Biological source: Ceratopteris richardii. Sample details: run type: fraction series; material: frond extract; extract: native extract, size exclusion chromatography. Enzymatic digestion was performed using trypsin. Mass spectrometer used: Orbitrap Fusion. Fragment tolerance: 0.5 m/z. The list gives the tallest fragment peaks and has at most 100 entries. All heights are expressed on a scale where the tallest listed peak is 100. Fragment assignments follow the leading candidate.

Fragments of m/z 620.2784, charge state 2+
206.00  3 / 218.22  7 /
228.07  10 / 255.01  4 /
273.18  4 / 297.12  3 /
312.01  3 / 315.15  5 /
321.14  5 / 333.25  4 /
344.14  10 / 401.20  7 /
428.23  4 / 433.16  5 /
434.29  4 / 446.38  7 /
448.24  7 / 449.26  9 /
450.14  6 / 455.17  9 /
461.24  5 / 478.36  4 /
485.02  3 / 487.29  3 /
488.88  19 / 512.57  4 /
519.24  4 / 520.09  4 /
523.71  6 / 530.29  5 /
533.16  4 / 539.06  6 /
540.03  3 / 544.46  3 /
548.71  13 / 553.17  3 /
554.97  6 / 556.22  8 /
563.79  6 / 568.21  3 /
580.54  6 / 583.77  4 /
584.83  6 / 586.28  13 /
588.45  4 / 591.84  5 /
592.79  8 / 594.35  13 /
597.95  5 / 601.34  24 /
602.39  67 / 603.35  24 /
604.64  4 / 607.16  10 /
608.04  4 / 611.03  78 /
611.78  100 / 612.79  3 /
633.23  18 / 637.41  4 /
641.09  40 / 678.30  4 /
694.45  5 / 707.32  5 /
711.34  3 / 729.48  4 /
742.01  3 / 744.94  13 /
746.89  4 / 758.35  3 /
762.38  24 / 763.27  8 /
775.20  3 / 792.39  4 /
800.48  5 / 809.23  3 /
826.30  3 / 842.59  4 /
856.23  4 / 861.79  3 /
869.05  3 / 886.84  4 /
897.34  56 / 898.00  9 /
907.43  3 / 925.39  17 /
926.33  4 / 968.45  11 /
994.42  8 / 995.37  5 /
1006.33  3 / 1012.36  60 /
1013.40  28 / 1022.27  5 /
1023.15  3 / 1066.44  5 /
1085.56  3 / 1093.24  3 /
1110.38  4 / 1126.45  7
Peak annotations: 218.22 -> y2, 228.07 -> b2, 297.12 -> b3-H2O, 333.25 -> y3, 448.24 -> y4, 461.24 -> b4-NH3, 519.24 -> y5, 607.16 -> b5, 608.04 -> b5 iso1, 611.03 -> prec-H2O²⁺, 633.23 -> y6, 762.38 -> y7, 763.27 -> y7 iso1, 792.39 -> b7, 925.39 -> y8, 926.33 -> y8 iso1, 1012.36 -> y9, 1013.40 -> y9 iso1, 1022.27 -> b9, 1023.15 -> b9 iso1, 1126.45 -> y10
Candidate: INSYENADDAK [confident, 99%]
Modified residues: none; Elemental formula: C51H78N14O22; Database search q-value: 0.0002; Source protein: Rhodanese domain-containing protein (KP509_37G006300, A0A8T2Q5T1); Species: Ceratopteris richardii